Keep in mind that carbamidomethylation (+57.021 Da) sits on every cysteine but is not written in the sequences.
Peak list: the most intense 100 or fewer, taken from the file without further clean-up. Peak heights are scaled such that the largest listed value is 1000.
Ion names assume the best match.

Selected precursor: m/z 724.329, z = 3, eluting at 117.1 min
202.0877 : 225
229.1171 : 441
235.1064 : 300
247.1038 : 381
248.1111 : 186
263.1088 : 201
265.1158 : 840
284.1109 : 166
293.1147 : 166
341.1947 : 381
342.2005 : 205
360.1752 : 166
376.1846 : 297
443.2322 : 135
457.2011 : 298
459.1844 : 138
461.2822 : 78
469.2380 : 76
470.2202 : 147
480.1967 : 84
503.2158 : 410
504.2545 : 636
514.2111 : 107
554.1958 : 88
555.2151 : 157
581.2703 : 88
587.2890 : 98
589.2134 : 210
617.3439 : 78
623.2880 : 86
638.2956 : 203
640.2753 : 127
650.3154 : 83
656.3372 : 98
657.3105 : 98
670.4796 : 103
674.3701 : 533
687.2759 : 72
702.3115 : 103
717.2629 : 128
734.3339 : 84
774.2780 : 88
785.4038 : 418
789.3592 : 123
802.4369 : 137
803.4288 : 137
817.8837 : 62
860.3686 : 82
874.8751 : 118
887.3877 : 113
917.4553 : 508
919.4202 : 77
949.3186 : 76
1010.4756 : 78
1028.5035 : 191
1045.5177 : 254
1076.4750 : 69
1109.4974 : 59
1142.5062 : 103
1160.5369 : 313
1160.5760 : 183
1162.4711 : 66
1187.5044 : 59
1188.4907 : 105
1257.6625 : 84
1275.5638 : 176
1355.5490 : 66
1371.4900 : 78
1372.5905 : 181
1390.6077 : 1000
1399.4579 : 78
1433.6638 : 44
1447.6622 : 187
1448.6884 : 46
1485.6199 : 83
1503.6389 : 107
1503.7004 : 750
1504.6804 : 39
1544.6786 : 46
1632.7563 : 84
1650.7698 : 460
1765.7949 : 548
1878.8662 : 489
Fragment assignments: 341.1947 -> y3 | 504.2545 -> y4 | 617.3439 -> y5 | 674.3701 -> y6 | 802.4369 -> y7 | 917.4553 -> y8 | 1045.5177 -> y9 | 1160.5369 -> y10 | 1275.5638 -> y11 | 638.2956 -> y11^2+ | 1390.6077 -> y12 | 1503.7004 -> y13 | 1650.7698 -> y14 | 1765.7949 -> y15 | 1878.8662 -> y16 | 293.1147 -> b2 | 785.4038 -> y7-NH3 | 1028.5035 -> y9-NH3 | 1142.5062 -> y10-H2O | 1372.5905 -> y12-H2O | 687.2759 -> y12-NH3^2+ | 1632.7563 -> y14-H2O | 874.8751 -> y15-NH3^2+ | 503.2158 -> b4-H2O | 265.1158 -> a2
ID: EYLDFLDDDQDQGLYHGK, firm
Molecular formula: C96H135N23O35; Theoretical neutral mass: 2169.9491 Da; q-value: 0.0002

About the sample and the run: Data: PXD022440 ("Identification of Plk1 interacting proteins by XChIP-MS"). The sample derives from Xenopus laevis. Recorded for this sample: material: chromatin immunoprecipitate from sperm nuclei replicated in egg extract; extract: formaldehyde cross-linked chromatin immunoprecipitation, in-gel tryptic digest. The proteins had been digested by trypsin. Recorded on TripleTOF 4600.